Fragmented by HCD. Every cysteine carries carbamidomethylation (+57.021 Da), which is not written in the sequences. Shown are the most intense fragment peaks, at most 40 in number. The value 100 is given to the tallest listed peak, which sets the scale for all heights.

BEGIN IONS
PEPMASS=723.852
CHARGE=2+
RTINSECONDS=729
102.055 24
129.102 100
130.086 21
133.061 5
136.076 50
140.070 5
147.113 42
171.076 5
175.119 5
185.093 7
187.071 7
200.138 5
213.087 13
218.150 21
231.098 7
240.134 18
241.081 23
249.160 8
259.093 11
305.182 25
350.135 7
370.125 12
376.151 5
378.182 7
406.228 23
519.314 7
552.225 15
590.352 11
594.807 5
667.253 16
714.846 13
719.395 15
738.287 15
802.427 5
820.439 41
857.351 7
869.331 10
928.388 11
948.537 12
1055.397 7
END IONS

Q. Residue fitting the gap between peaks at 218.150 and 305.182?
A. Taking the difference yields 87.032, in agreement with serine (S), residue mass 87.032.

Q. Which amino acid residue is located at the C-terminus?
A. K, that is, lysine.

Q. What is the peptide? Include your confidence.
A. [-17.0265]-QEEEKTEALTSAK [0.99]

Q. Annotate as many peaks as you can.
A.
mz,ion
102.055,imm E
129.102,y(1)-H2O
130.086,y(1)-NH3
147.113,y(1)
200.138,y(2)-H2O
213.087,a(2)
218.150,y(2)
231.098,TE internal
241.081,b(2)
259.093,EE internal
305.182,y(3)
370.125,b(3)
406.228,y(4)
519.314,y(5)
590.352,y(6)
594.807,y(11)-H2O^2+
714.846,p-H2O^2+
719.395,y(7)
802.427,y(8)-H2O
820.439,y(8)
857.351,b(7)
928.388,b(8)
948.537,y(9)

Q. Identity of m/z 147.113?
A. The annotation at m/z 147.113 is y(1), which stands for the last residue (K), charge 1+.

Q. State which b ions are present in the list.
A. b2, b3, b7 and b8.

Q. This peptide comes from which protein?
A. Gelsolin (GSN, P06396), residues 716 to 728.

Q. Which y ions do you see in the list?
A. y1, y2, y3, y4, y5, y6, y7, y8 and y9.